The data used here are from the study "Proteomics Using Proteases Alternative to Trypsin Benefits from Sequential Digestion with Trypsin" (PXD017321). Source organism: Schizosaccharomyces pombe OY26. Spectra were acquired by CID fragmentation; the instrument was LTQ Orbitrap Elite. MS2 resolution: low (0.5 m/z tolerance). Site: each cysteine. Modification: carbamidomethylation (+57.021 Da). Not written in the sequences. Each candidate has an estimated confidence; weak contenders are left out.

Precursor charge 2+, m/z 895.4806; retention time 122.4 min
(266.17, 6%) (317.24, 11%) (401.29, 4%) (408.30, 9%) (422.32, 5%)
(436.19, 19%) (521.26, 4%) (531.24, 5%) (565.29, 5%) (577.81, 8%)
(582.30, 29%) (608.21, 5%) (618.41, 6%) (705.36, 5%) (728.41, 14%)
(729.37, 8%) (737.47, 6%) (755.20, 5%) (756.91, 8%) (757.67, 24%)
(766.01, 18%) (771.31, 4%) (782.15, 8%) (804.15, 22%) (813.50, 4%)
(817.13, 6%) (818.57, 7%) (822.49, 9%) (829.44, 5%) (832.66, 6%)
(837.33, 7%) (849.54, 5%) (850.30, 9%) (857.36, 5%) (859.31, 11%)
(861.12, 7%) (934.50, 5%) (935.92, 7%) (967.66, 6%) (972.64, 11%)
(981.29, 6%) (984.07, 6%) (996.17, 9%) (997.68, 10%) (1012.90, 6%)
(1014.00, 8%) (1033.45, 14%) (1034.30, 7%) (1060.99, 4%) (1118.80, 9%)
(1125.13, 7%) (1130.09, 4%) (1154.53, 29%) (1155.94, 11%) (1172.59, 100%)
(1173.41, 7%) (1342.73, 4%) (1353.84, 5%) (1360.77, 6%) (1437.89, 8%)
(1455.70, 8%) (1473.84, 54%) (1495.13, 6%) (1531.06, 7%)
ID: (ac)-ATSVDQISKSLSTLGLQ
Match probability: 0.99
Other candidates: none
Error: -0.1 ppm
Matched intensity: 44%
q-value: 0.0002
Protein match: Probable arginine--tRNA ligase, cytoplasmic (mrs1, O74781)
Protein positions: 2-18
Taxon: Schizosaccharomyces pombe
Precursor neutral mass: 1788.947 Da
Residues whose order the peaks leave open: A1-V4, D5-I7, S8-K9, S10-L11
Fragment matches:
317.24  y3
401.29  b4
531.24  y5
618.41  y6
766.01  b15^2
818.57  y8
822.49  b16^2
972.64  b9
1033.45  y10
1034.30  y10+i
1154.53  b11-H2O
1172.59  b11
1173.41  b11+i
1342.73  b13-H2O
1360.77  b13
1455.70  b14-H2O
1473.84  b14